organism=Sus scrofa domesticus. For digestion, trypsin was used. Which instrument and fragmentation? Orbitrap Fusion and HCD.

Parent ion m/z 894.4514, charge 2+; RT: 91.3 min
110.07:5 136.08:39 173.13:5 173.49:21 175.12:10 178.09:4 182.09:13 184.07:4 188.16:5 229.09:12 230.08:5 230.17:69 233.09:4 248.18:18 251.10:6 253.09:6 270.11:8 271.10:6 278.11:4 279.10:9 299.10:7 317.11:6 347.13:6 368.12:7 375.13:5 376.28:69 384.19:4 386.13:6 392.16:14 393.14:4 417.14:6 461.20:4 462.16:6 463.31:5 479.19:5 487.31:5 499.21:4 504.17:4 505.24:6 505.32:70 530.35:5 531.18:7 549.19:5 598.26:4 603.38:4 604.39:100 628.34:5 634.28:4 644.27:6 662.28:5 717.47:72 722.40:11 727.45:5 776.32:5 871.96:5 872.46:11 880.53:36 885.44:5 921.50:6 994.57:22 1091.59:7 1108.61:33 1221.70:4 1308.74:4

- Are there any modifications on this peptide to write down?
  Yes, specifically a TMT 6/10/11-plex tag on K14.

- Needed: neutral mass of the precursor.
  1786.888 Da; that is (m/z − 1.00728) times 2.

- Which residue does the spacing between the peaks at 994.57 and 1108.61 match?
  With a residue mass of 114.04, asparagine (N) matches the gap of 114.04.

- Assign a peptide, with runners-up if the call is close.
  YDGGSSINNYIVEK[TMT6plex]
Match confidence: 0.99
Alternative assignments: none

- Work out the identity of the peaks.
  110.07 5 ?
136.08 39 imm(Y)
173.13 5 ?
173.49 21 ?
175.12 10 ?
178.09 4 ?
182.09 13 ?
184.07 4 ?
188.16 5 ?
229.09 12 internal NN
230.08 5 internal DGG
230.17 69 tag ion
233.09 4 ?
248.18 18 ?
251.10 6 a2+
253.09 6 ?
270.11 8 ?
271.10 6 ?
278.11 4 internal NY
279.10 9 b2+
299.10 7 ?
317.11 6 internal DGGS
347.13 6 ?
368.12 7 ?
375.13 5 b4-H2O+
376.28 69 y1+
384.19 4 ?
386.13 6 ?
392.16 14 internal NNY
393.14 4 b4+
417.14 6 ?
461.20 4 ?
462.16 6 b5-H2O+
463.31 5 ?
479.19 5 ?
487.31 5 y2-H2O+
499.21 4 ?
504.17 4 ?
505.24 6 internal INNY
505.32 70 y2+
530.35 5 ?
531.18 7 ?
549.19 5 b6-H2O+
598.26 4 ?
603.38 4 ?
604.39 100 y3+
628.34 5 ?
634.28 4 ?
644.27 6 ?
662.28 5 b7-H2O+
717.47 72 y4+
722.40 11 ?
727.45 5 ?
776.32 5 b8-H2O+
871.96 5 ?
872.46 11 ?
880.53 36 y5+
885.44 5 precursor-H2O++
921.50 6 ?
994.57 22 y6+
1091.59 7 y7-NH3+
1108.61 33 y7+
1221.70 4 y8+
1308.74 4 y9+